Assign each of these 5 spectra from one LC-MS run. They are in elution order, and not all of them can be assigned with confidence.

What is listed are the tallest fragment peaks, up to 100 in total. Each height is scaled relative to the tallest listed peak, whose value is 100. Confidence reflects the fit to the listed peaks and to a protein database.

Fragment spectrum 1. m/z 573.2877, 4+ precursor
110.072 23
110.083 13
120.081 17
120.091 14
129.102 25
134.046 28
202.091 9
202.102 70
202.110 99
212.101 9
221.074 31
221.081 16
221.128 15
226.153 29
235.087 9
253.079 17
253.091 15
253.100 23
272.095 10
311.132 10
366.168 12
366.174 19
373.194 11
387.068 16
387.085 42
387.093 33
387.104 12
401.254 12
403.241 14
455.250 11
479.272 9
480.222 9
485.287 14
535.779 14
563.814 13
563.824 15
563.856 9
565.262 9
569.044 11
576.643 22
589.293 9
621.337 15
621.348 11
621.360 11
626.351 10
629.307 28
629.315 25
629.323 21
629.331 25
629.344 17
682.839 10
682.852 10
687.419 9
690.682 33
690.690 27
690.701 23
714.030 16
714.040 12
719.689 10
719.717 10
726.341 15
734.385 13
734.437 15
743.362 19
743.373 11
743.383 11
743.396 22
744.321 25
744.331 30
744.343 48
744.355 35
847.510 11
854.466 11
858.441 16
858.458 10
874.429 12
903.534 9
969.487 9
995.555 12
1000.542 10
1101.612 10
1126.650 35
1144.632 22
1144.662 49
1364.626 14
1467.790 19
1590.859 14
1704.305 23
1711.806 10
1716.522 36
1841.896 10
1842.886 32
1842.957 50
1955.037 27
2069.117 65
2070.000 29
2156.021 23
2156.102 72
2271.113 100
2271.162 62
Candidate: DPNRFNPKTFFILHDINSD 90%
Mods: none; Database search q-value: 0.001
Ions assigned:
b15+	1842.957
b6+	744.343
y2+	221.074
y1+	134.046
b17+++	690.690
imm(H)	110.072
b14+++	576.643
imm(F)	120.081
b6-H2O+	726.341
b13+	1590.859
b9++	535.779
b11++	682.839
b18+++	719.689
b8+	969.487

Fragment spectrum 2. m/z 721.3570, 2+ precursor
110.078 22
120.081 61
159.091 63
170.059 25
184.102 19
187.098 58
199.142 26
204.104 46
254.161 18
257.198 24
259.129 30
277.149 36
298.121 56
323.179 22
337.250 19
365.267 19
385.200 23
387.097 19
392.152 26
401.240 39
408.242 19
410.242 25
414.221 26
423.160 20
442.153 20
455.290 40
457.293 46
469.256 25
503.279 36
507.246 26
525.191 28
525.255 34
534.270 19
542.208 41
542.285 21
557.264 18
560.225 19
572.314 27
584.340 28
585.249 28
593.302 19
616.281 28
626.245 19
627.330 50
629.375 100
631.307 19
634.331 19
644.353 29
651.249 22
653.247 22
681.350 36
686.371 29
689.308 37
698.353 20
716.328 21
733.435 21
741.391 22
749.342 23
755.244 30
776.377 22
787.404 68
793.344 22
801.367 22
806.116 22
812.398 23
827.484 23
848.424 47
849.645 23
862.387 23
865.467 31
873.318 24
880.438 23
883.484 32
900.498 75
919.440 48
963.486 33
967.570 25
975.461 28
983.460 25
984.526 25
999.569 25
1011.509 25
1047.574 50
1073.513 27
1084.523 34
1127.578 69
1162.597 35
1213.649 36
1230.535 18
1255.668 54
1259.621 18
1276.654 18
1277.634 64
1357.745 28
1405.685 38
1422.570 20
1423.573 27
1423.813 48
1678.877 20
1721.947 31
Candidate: WQVKSGTIFDNF 95%
Mods: none; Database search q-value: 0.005
Ions assigned:
b8+	900.498
y10+	1127.578
b7+	787.404
imm(W)	159.091
imm(F)	120.081
b2-NH3+	298.121
y11+	1255.668
b9+	1047.574
b10+	1162.597
b8-NH3+	883.484
b6+	686.371
y4-NH3+	525.191
b3+	414.221
b7-H2O++	385.200
b11+	1276.654
b11-NH3+	1259.621

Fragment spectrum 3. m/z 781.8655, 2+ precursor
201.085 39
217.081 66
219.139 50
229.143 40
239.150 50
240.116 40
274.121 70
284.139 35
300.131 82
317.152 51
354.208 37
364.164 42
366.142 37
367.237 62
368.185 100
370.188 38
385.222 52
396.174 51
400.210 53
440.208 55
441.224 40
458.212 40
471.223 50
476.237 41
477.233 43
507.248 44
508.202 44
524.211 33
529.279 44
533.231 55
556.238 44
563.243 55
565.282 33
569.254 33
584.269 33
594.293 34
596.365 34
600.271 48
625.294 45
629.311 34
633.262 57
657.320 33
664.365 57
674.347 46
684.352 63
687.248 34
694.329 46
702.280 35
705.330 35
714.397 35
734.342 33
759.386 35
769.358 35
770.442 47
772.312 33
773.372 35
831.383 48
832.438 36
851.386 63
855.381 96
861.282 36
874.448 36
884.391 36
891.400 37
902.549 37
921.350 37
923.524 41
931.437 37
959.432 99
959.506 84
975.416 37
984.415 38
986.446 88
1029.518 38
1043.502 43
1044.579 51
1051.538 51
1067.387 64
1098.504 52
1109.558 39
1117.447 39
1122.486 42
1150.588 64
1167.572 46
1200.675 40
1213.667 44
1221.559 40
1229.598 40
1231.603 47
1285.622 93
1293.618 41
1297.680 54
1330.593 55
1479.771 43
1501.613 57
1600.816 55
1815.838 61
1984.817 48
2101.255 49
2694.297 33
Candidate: no confident match

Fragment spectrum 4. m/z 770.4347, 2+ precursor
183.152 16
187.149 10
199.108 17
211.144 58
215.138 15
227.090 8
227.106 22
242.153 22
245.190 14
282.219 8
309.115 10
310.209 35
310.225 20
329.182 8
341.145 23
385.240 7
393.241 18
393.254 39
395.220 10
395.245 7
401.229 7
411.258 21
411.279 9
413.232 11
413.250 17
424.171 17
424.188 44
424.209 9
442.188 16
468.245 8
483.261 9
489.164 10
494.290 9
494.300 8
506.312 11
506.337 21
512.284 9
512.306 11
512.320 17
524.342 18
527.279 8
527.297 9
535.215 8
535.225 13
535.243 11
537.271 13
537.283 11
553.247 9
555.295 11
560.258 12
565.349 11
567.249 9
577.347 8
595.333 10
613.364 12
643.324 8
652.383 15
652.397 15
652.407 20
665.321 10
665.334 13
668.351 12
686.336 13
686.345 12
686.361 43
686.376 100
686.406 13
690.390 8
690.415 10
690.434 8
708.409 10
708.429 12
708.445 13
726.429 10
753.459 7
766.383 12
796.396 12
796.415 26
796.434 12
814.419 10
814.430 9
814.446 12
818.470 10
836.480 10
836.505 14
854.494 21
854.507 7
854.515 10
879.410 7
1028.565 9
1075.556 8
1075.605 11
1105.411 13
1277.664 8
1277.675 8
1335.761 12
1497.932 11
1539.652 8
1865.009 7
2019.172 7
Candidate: TTPLVTIQPEGGTII 90%
Mods: none; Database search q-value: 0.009
Ions assigned:
y7+	686.376
y8-H2O+	796.415
b8+	854.494
y2+	245.190
y7-H2O+	668.351
b6+	613.364
b7-H2O+	708.429
b4+	413.232
b5+	512.306
b7+	726.429
b8-H2O+	836.480
y10+	1028.565
y8+	814.430
b13-H2O+	1277.675
b5-H2O+	494.300
y4-H2O+	385.240

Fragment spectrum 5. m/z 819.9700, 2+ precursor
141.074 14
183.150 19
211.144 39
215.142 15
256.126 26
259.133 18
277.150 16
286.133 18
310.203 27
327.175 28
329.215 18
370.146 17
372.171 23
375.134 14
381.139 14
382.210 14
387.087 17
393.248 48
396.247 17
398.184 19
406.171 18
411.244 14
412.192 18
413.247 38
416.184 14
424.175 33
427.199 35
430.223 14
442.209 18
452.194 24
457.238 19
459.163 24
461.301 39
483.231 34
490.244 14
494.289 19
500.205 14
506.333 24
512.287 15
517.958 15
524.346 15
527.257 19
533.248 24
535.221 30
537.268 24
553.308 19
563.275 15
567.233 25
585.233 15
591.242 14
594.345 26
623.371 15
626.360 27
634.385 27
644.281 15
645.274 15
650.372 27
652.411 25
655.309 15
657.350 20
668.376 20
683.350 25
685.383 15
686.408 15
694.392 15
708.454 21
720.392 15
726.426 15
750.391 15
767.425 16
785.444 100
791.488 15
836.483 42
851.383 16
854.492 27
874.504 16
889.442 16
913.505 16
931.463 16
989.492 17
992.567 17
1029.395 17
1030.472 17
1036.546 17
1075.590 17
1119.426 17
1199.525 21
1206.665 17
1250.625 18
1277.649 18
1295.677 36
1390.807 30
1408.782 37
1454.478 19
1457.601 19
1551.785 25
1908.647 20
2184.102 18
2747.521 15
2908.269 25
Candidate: TTPLVTIQPEGGTIIV 55%
Ions assigned:
y8+	785.444
b8-H2O+	836.483
b4+	413.247
b14+	1408.782
b13+	1295.677
b8+	854.492
b5-H2O+	494.289
b13-H2O+	1277.649
y9+	913.505
y8-H2O+	767.425
b7+	726.426

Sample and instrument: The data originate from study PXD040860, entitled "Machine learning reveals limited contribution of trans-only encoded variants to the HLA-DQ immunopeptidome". The sample was taken from Homo sapiens. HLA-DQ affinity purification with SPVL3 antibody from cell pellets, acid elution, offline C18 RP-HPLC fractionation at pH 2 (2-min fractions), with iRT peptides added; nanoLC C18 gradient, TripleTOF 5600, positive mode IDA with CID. Conditions of this sample: run type: fraction series; strain: IHW09052; material: HLA-homozygous B lymphoblastoid cells; medium: RPMI with 15% fetal bovine serum and sodium pyruvate; extract: HLA-DQ-bound peptides (SPVL3 antibody affinity eluate); fraction: RP-HPLC fraction 24. The workflow contained no protease digestion step. Acquisition instrument: TripleTOF 5600.